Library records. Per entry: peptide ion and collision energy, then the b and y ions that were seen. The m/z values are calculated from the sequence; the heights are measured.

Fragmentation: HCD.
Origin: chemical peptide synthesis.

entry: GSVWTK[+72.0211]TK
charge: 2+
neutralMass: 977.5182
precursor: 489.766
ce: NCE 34
Mz: [735.404, 549.324, 448.277, 248.160, 147.113, 834.472, 145.061, 430.208, 244.129, 368.205, 461.256]
rel_int: [100, 83, 38, 20, 18, 10, 8, 4, 3, 1, 1]
label: ["y5", "y4", "y3", "y2", "y1", "y6", "b2", "b4", "b3", "y5(2+)", "y7(2+)"]

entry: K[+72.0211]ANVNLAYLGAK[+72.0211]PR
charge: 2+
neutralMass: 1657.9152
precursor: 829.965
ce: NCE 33
Mz: [1174.658, 947.531, 386.203, 876.494, 600.346, 1060.615, 713.430, 1387.758, 1387.769, 272.160, 485.272, 1273.726, 175.119, 272.172, 472.288, 1458.806, 543.325, 712.399, 599.315, 783.436, 946.499]
rel_int: [100, 96, 73, 67, 47, 42, 39, 36, 36, 32, 24, 24, 19, 16, 12, 11, 8, 8, 7, 2, 1]
label: ["y10", "y8", "b3", "y7", "y5", "y9", "y6", "b12", "y12", "b2", "b4", "y11", "y1", "y2", "y3", "y13", "y4", "b6", "b5", "b7", "b8"]

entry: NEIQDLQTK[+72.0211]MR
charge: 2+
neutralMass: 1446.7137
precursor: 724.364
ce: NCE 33
Mz: [1091.551, 244.093, 963.493, 848.466, 357.177, 1204.635, 735.382, 607.323, 175.119, 506.276, 306.159, 485.235, 600.262, 1333.678, 667.343, 546.279]
rel_int: [100, 90, 70, 42, 39, 37, 35, 29, 21, 10, 10, 3, 3, 2, 1, 1]
label: ["y8", "b2", "y7", "y6", "b3", "y9", "y5", "y4", "y1", "y3", "y2", "b4", "b5", "y10", "y10(2+)", "y8(2+)"]

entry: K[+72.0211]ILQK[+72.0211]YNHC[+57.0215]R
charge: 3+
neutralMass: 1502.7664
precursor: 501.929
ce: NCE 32
Mz: [314.207, 175.119, 427.292, 555.350, 755.466, 378.237, 472.209, 236.608, 1032.572, 652.332, 293.629]
rel_int: [100, 66, 40, 25, 14, 11, 4, 3, 3, 2, 2]
label: ["b2", "y1", "b3", "b4", "b5", "b5(2+)", "y3", "y3(2+)", "b7", "y9(2+)", "y4(2+)"]